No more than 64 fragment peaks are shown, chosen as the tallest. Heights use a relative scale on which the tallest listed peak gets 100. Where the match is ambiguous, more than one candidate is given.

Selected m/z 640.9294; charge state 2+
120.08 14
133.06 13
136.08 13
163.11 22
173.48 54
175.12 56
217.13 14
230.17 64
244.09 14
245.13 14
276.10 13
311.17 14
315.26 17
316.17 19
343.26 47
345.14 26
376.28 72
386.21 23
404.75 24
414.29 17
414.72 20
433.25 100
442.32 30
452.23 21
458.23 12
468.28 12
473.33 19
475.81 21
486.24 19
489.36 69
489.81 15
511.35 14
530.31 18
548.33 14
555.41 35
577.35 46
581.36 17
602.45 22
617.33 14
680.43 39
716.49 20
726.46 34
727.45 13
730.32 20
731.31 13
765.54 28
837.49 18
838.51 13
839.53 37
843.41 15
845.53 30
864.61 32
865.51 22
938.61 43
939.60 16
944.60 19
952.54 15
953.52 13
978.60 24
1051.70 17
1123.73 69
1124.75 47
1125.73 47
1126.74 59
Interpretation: [+229.1629]-LVLPLVLER (prob. 99%)
Precursor mass error: +0.9 ppm; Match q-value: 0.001; Protein: Proteasome activator Blm10 mid region domain-containing protein (CHLRE_14g628702v5, A0A2K3CYI3); Species: Chlamydomonas reinhardtii; Residues the ladder does not order: P4-L5, L7-E8
Explained peaks:
* 175.12 = y1
* 230.17 = cleaved tag
* 315.26 = a1
* 343.26 = b1
* 442.32 = b2
* 555.41 = b3
* 726.46 = y6
* 765.54 = b5
* 839.53 = y7
* 864.61 = b6
* 938.61 = y8
Probable second peptide in the scan: [+229.1629]-HTLVQGLVENLLK[+229.1629] (3+, m/z 641.40): y1 376.28, y2 489.36, b3 581.36, y3 602.45, b4 680.43, y4 716.49, y5 845.53, b6 865.51, y6 944.60, b7 978.60

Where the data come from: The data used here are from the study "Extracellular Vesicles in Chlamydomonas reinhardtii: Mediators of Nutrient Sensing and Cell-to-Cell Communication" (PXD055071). Sample origin: Chlamydomonas reinhardtii. Sample conditions: material: extracellular vesicles from culture medium. The protease here was trypsin. Instrument and fragmentation method: Orbitrap Fusion, HCD.